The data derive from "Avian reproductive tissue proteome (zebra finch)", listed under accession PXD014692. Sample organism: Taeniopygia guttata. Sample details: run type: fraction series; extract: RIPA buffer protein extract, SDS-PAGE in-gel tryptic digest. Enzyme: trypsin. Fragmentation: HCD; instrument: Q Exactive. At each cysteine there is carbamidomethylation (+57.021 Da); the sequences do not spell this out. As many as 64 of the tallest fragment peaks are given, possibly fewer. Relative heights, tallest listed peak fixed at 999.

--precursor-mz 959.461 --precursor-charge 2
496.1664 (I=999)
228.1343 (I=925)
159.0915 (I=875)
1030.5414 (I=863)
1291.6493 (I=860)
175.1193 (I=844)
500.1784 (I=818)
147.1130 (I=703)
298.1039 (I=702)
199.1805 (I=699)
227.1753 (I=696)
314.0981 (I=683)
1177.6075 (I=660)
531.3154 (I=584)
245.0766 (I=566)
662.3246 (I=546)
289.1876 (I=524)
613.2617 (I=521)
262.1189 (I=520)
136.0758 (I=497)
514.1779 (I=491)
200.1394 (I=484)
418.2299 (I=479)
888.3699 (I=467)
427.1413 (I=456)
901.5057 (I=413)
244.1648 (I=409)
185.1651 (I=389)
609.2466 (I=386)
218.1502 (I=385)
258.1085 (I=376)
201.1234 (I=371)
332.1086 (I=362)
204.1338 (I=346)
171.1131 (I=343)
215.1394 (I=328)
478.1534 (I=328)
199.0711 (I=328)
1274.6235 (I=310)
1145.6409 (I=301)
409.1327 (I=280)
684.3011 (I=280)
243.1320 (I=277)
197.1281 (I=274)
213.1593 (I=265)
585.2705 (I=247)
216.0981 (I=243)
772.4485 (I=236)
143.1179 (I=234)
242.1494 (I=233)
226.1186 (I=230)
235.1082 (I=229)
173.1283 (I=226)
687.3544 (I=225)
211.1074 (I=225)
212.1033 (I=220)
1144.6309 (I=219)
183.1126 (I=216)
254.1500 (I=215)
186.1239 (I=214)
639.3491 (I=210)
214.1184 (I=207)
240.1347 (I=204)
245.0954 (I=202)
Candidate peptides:
  [Gln->pyro-Glu]-QADESLNFEEQILEAAK (99%)
Molecular formula: C83H128N20O32
Matched intensity: 43%
Bonds covered: 13 of 16
From protein: Talin 1 (TLN1, H0YUF7)
Residues: 2350-2366
Neutral mass: 1916.907 Da
Peaks accounted for: [(147.1130, "y1"), (200.1394, "y2-H2O"), (201.1234, "y2-NH3"), (218.1502, "y2"), (289.1876, "y3"), (298.1039, "b3"), (314.0981, "int DES-H2O"), (332.1086, "int DES"), (409.1327, "b4-H2O"), (418.2299, "y4"), (427.1413, "b4"), (496.1664, "b5-H2O"), (514.1779, "b5"), (531.3154, "y5"), (609.2466, "b6-H2O"), (772.4485, "y7"), (888.3699, "b8"), (901.5057, "y8"), (1030.5414, "y9"), (1177.6075, "y10"), (1274.6235, "y11-NH3"), (1291.6493, "y11")]